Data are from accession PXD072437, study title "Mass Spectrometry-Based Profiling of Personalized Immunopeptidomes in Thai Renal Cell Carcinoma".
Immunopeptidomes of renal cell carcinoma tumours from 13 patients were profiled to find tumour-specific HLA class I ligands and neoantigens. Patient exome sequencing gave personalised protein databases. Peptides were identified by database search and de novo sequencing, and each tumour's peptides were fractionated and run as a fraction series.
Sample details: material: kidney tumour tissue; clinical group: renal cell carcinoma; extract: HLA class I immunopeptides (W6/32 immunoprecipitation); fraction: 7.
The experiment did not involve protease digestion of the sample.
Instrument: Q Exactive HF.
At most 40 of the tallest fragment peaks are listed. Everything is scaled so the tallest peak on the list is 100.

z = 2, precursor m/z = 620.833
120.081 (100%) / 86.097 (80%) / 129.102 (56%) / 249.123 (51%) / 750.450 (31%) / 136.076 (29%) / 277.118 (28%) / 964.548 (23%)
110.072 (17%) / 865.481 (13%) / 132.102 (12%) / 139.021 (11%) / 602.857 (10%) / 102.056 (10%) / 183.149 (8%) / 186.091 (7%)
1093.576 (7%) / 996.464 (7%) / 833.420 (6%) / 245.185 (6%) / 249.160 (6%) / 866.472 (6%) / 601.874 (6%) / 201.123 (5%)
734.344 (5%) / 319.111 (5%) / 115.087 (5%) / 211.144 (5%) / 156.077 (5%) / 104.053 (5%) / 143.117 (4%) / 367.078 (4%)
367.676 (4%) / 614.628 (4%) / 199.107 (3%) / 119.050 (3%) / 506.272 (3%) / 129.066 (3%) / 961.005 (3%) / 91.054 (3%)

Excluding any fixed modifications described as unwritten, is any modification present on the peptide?
Nope.

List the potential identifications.
FEVDSRVYLL (0.99)

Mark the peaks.
86.097 imm. L/I, 102.056 imm. E, 120.081 imm. F, 132.102 y(1), 136.076 imm. Y, 245.185 y(2), 249.123 a(2), 277.118 b(2), 367.676 b(6)²⁺, 506.272 int SRVY, 734.344 b(6), 750.450 y(6), 833.420 b(7), 865.481 y(7), 964.548 y(8), 996.464 b(8), 1093.576 y(9)

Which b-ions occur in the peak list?
b2, b6, b7 and b8.